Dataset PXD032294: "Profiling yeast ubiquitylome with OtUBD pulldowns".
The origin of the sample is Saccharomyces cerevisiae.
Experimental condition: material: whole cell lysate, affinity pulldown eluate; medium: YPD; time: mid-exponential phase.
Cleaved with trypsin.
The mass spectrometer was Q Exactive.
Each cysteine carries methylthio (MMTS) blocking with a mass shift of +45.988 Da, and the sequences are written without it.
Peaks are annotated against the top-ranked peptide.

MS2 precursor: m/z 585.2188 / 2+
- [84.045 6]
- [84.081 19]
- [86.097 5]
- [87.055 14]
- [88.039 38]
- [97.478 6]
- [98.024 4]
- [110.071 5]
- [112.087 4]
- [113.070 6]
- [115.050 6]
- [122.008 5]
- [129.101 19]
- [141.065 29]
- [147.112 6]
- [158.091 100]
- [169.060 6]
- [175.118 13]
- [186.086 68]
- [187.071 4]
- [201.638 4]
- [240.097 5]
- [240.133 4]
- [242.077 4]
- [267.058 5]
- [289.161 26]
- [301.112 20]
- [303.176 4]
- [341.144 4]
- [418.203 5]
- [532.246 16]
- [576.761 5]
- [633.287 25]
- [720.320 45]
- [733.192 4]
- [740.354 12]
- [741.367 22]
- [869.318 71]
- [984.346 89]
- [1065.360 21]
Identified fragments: 175.118: y1; 289.161: y2; 418.203: y3; 532.246: y4; 633.287: y5; 720.320: y6; 869.318: y7; 984.346: y8; 186.086: b2; 301.112: b3; 169.060: b2-NH3; 87.055: a1; 158.091: a2; 187.071: internal AD; 84.045: immonium E-H2O; 88.039: immonium D; 112.087: immonium R-NH3
Proposed peptide: NADCSTNENR (0.99)
Calculated monoisotopic mass: 1168.4237 Da | Share of listed intensity explained: 73% | Bond coverage: 8 of 9 | Organism: Saccharomyces cerevisiae | Residues whose order the peaks leave open: N1-A2